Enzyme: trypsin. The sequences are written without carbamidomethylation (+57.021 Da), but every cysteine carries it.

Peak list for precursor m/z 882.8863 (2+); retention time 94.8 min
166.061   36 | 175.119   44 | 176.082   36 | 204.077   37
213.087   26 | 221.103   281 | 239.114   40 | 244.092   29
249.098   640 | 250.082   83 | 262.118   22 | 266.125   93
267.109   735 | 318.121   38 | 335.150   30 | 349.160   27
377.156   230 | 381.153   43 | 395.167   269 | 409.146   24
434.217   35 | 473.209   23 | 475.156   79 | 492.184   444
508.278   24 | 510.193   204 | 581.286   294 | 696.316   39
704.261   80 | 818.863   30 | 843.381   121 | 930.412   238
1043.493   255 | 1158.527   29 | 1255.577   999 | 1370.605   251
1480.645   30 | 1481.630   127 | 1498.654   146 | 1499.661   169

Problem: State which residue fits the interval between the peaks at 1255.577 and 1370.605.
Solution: The spacing comes out at 115.028. That corresponds to aspartate (D), residue mass 115.027.

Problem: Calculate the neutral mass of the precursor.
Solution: The value is 1763.758 Da, the product of (m/z − 1.00728) and 2.

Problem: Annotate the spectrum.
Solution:
- 175.119: y1
- 213.087: internal DP
- 239.114: a2
- 244.092: internal QD
- 249.098: b2-H2O
- 266.125: internal HQ
- 267.109: b2
- 318.121: y2-NH3
- 335.150: y2
- 377.156: b3-H2O
- 381.153: internal HQD
- 395.167: b3
- 434.217: y3
- 492.184: b4-H2O
- 510.193: b4
- 581.286: y4
- 696.316: y5
- 704.261: b6-H2O
- 843.381: y6
- 930.412: y7
- 1043.493: y8
- 1158.527: y9
- 1255.577: y10
- 1370.605: y11
- 1480.645: y12-H2O
- 1481.630: y12-NH3
- 1498.654: y12
- 1499.661: y12+i

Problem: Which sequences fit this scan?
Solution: EHQDPDLSFDFVCR
Estimated probability: 0.99

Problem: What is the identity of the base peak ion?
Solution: The peak at m/z 1255.577 comes from y10, that is, the last 10 residues (PDLSFDFVCR), charge 1+.